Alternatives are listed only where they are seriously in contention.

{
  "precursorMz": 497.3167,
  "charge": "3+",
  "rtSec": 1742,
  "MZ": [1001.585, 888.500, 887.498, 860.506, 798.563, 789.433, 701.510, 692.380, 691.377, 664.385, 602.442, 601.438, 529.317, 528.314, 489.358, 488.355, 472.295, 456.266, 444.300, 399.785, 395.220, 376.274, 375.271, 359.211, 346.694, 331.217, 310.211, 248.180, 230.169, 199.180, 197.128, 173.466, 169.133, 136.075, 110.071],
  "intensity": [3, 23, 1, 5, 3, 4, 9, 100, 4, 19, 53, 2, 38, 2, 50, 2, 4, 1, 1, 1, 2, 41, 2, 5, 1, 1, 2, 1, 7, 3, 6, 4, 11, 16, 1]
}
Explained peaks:
376.274,y1 +K[TMT6plex]
489.358,y2 +L
602.442,y3 +L
701.510,y4 +V
798.563,y5 +P
399.785,y5++
359.211,b1 +[TMT6plex]-E
472.295,b2 +I
529.317,b3 +G
692.380,b4 +Y
789.433,b5 +P
888.500,b6 +V
1001.585,b7 +L
331.217,a1
444.300,a2
664.385,a4
860.506,a6
169.133,int. PV-CO
197.128,int. PV
310.211,int. PVL
136.075,Imm-Y
230.169,tag ion
Best hit: [TMT6plex]-EIGYPVLLK[TMT6plex]
Match confidence: confident
Mods: a TMT 6/10/11-plex tag on the N-terminus and a TMT 6/10/11-plex tag on K9
Elemental formula: C66[13C]8H122N12[15N]2O17
Calculated mass: 1488.9321 Da
Organism: Chaetomium thermophilum
Observed mass: 1488.928 Da
Order not fixed by the main ion series: none

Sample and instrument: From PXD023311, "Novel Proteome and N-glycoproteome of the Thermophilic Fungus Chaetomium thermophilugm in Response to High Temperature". The sample is from Thermochaetoides thermophila. Digestion enzyme: trypsin. Acquisition: HCD on Q Exactive Plus.